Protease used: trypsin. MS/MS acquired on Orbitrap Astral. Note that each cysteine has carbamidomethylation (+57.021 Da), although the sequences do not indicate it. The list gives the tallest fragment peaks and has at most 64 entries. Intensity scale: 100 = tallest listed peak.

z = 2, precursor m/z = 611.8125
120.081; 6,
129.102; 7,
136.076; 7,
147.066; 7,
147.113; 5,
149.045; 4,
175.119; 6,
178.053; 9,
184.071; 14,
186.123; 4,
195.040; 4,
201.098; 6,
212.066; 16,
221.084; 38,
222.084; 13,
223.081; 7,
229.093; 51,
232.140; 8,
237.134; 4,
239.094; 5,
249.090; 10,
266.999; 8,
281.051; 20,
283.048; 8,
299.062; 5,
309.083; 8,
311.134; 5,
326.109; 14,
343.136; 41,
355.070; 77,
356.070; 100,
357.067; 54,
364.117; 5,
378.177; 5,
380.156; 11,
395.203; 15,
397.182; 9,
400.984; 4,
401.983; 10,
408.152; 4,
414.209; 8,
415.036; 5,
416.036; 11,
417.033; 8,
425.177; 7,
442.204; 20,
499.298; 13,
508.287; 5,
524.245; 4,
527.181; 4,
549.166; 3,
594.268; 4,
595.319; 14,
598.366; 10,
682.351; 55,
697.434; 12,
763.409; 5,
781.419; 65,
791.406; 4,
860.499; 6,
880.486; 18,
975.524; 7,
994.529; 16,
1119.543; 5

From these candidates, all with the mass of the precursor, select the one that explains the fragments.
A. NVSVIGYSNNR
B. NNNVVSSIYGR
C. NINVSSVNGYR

Best fit: B
In terms of matched b and y ions, the counts are 1 for A, 12 for B and 2 for C.

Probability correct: 0.99
Fragment annotation: 136.076 -> imm(Y), 175.119 -> y1+, 201.098 -> a2+, 212.066 -> b2-NH3+, 229.093 -> b2+, 232.140 -> y2+, 326.109 -> b3-NH3+, 343.136 -> b3+, 378.177 -> y3-NH3+, 395.203 -> y3+, 414.209 -> a4+, 425.177 -> b4-NH3+, 442.204 -> b4+, 508.287 -> y4+, 524.245 -> b5-NH3+, 595.319 -> y5+, 682.351 -> y6+, 763.409 -> y7-H2O+, 781.419 -> y7+, 880.486 -> y8+, 994.529 -> y9+
Further peaks fit a co-eluting peptide: M(ox)TDYVVPAGVR (2+), giving 249.090 -> b2+, 364.117 -> b3+, 499.298 -> y5+, 527.181 -> b4+, 598.366 -> y6+, 697.434 -> y7+, 860.499 -> y8+, 975.524 -> y9+